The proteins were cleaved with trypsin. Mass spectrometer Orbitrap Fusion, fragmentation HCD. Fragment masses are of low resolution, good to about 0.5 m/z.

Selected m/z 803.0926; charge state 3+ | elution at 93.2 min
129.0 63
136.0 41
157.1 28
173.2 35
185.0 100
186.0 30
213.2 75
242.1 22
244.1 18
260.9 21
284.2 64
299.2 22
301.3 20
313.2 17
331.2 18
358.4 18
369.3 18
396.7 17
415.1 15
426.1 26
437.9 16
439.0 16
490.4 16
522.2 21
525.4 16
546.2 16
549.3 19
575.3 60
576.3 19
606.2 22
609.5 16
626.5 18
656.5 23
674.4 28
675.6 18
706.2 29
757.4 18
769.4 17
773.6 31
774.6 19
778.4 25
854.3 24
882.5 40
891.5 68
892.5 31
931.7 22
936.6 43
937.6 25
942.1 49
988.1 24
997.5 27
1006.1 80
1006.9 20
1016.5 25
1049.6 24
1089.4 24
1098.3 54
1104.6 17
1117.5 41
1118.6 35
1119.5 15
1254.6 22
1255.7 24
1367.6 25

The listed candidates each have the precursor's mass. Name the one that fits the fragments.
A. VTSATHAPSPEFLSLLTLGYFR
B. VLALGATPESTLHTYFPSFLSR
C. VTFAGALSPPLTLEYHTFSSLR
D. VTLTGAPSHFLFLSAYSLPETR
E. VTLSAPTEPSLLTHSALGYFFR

Answer: B (VLALGATPESTLHTYFPSFLSR).

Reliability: firm
Fragment assignments:
| m/z | ion |
|---|---|
| 522.2 | y4 |
| 706.2 | y6 |
| 1016.5 | y8 |
| 1117.5 | y9 |
| 1254.6 | y10 |
| 1367.6 | y11 |
| 490.4 | y12 3+ |
| 891.5 | y15 2+ |
| 942.1 | y16 2+ |
| 1006.1 | y18 2+ |
| 1098.3 | y20 2+ |
| 213.2 | b2 |
| 284.2 | b3 |
| 525.4 | b6 |
| 626.5 | b7 |
| 157.1 | y1-H2O |
| 244.1 | y2-H2O |
| 882.5 | y15-H2O 2+ |
| 185.0 | a2 |
| 369.3 | a4 |
| 136.0 | imm Y |
| 1118.6 | y9 isotope |